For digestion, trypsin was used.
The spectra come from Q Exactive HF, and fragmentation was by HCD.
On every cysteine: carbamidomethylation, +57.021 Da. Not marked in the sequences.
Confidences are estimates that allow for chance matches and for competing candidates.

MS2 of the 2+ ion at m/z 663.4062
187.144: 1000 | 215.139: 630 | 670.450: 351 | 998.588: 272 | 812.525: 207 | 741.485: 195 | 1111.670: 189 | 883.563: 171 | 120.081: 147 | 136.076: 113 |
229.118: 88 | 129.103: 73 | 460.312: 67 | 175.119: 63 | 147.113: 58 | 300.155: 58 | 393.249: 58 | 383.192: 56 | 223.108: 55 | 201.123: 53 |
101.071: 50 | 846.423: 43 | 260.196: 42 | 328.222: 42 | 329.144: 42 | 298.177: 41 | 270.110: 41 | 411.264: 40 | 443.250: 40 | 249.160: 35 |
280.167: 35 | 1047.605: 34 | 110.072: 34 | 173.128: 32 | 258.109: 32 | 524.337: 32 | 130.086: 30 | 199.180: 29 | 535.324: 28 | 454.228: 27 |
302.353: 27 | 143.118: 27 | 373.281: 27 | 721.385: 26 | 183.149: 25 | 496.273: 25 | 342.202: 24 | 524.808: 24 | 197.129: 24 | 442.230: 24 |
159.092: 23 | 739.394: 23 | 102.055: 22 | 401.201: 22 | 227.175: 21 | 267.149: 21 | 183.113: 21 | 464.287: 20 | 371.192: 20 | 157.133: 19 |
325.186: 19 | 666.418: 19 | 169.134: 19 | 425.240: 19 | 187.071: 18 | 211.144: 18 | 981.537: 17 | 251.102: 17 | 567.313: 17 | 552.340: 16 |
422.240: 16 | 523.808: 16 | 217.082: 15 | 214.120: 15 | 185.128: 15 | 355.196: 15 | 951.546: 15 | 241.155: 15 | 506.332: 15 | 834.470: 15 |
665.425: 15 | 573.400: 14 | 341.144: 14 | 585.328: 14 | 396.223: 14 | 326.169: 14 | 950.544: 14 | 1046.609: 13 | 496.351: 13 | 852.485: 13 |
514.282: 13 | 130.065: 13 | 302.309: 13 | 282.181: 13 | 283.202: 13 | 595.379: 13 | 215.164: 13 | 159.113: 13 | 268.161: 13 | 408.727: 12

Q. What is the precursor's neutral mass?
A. Multiplying (m/z − 1.00728) by 2 gives a neutral mass of 1324.798 Da.

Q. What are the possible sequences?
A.
1. TLLDAAAPLSILK (prob. 99%)

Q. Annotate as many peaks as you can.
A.
147.113 → y1
260.196 → y2
373.281 → y3
460.312 → y4
573.400 → y5
670.450 → y6
741.485 → y7
812.525 → y8
883.563 → y9
998.588 → y10
1111.670 → y11
215.139 → b2
328.222 → b3
443.250 → b4
514.282 → b5
585.328 → b6
129.103 → y1-H2O
130.086 → y1-NH3
197.129 → b2-H2O
425.240 → b4-H2O
496.273 → b5-H2O
567.313 → b6-H2O
187.144 → a2
173.128 → internal LS-CO
183.113 → internal LS-H2O
183.149 → internal PL-CO
187.071 → internal DA
199.180 → internal LL-CO
201.123 → internal LS
211.144 → internal PL
214.120 → internal AAA
227.175 → internal LL
229.118 → internal LD
258.109 → internal DAA
280.167 → internal PLS-H2O
282.181 → internal APL
298.177 → internal PLS
300.155 → internal LDA
329.144 → internal DAAA
342.202 → internal LLD
371.192 → internal LDAA

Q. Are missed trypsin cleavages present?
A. No missed sites.

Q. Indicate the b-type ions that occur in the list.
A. b2, b3, b4, b5 and b6.

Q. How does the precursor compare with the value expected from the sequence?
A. We calculate m/z 663.4056, so the error is +0.9 ppm.

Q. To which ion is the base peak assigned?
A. What appears at m/z 187.144 is a2, namely the first 2 residues (TL), charge 1+, minus CO.